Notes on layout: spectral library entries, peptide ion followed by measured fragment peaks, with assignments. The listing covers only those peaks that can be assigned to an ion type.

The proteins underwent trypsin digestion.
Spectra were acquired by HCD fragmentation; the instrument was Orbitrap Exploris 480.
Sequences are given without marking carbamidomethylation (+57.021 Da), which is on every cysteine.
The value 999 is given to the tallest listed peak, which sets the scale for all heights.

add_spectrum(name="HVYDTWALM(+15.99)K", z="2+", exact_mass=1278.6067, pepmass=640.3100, mz_values=np.array([129.102, 130.086, 136.076, 147.113, 159.092, 209.140, 230.150, 237.135, 294.148, 343.235, 407.232, 414.272, 474.197, 478.270, 515.228, 608.312, 701.400, 765.395, 774.357, 802.352, 816.427, 873.384, 880.420, 979.486, 986.475, 1043.486, 1078.553, 1142.555]), intensity_values=np.array([659, 233, 250, 551, 79, 999, 155, 621, 232, 104, 124, 80, 58, 73, 59, 214, 70, 47, 52, 86, 55, 235, 45, 384, 70, 193, 132, 56]), ion=["y1-H2O", "y1-NH3", "imm(Y)", "y1", "imm(W)", "a2", "y2-CH4SO", "b2", "y2", "y3-CH4SO", "y3", "y4-CH4SO", "internal DTWA", "y4", "b4", "precursor-CH4SO++", "y6-CH4SO", "y6", "a6", "b6", "y7-CH4SO", "b7", "y7", "y8-CH4SO", "b8", "y8", "y9-CH4SO", "y9"])
Assignment confidence: very strong, 98%

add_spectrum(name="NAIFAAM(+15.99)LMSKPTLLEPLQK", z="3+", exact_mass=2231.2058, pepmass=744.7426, mz_values=np.array([120.081, 129.102, 147.113, 157.134, 158.092, 185.129, 186.087, 199.181, 211.144, 216.136, 219.080, 219.114, 227.175, 233.166, 257.161, 258.144, 261.160, 275.169, 281.162, 282.143, 290.117, 290.152, 299.171, 339.202, 403.198, 437.186, 485.309, 596.339, 614.355, 727.429, 749.435, 822.960, 858.478, 861.998, 862.495, 893.993, 935.532, 967.526, 968.030, 1024.074, 1038.615, 1166.719, 1253.753, 1384.781, 1497.886]), intensity_values=np.array([285, 298, 133, 98, 915, 98, 999, 202, 76, 94, 81, 88, 199, 101, 88, 127, 93, 149, 81, 139, 95, 85, 754, 197, 68, 96, 713, 91, 111, 84, 72, 78, 106, 86, 117, 175, 146, 209, 332, 94, 580, 81, 245, 149, 71]), ion=["imm(F)", "y1-H2O", "y1", "internal AI-CO", "a2", "internal AI", "b2", "internal LL-CO", "internal PL", "internal SK", "internal AM(+15.99)", "internal FA", "internal LL", "internal IF-CO", "y2-H2O", "y2-NH3", "internal IF", "y2", "b3-H2O", "b3-NH3", "internal AAM(+15.99)", "internal FAA", "b3", "internal PLQ", "internal AAM(+15.99)L", "internal FAAM(+15.99)", "y4", "y5-H2O", "y5", "y6", "y13++", "y14++", "y15++", "y16-CH4SO++", "y16-CH4SO++ M+1", "y16++", "y17-CH4SO++", "y17++", "y17++ M+1", "y18++", "y9", "y10", "y11", "y12", "y13"])
Assignment confidence: very strong, 99%

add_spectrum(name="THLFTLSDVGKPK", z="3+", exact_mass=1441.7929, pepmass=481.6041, mz_values=np.array([120.081, 129.102, 130.086, 147.113, 186.124, 203.066, 226.155, 239.114, 244.165, 264.678, 285.193, 352.198, 429.282, 471.275, 499.266, 528.352, 572.319, 582.303, 600.313, 643.377, 695.385, 713.398, 730.407]), intensity_values=np.array([226, 999, 90, 195, 700, 118, 185, 684, 778, 104, 99, 567, 610, 67, 289, 416, 80, 543, 447, 329, 173, 100, 458]), ion=["imm(F)", "y1-H2O", "y1-NH3", "y1", "internal GK", "internal SD", "y2-H2O", "b2", "y2", "y5++", "internal VGK", "b3", "y4", "a4", "b4", "y5", "a5", "b5-H2O", "b5", "y6", "b6-H2O", "b6", "y7"])
Assignment confidence: very strong, 99%

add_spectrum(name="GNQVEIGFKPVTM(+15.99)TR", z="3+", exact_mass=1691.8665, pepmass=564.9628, mz_values=np.array([120.081, 155.045, 172.072, 175.119, 276.168, 283.104, 300.132, 524.249, 526.780, 583.323, 638.839, 647.848, 656.373, 697.388, 720.371, 848.472, 988.558, 1052.553]), intensity_values=np.array([679, 182, 309, 271, 108, 185, 134, 112, 135, 160, 125, 201, 725, 138, 999, 122, 134, 105]), ion=["imm(F)", "b2-NH3", "b2", "y1", "y2", "b3-NH3", "b3", "y4", "y9++", "y10++", "y11-H2O++", "y11++", "y6-CH4SO", "y12++", "y6", "y7", "y9-CH4SO", "y9"])
Assignment confidence: very strong, 99%

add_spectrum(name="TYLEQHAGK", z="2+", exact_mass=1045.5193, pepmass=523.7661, mz_values=np.array([129.103, 130.087, 136.076, 147.113, 204.134, 237.123, 243.135, 265.119, 275.171, 391.712, 412.231, 473.246, 508.250, 540.294, 651.327, 669.333, 772.366, 782.416, 945.486]), intensity_values=np.array([208, 80, 228, 112, 44, 999, 45, 240, 80, 67, 92, 68, 47, 54, 49, 204, 45, 393, 49]), ion=["y1-H2O", "y1-NH3", "imm(Y)", "y1", "y2", "a2", "internal LE", "b2", "y3", "y7++", "y4", "y8++", "internal LEQH", "y5", "y6-H2O", "y6", "b6", "y7", "y8"])
Assignment confidence: very strong, 99%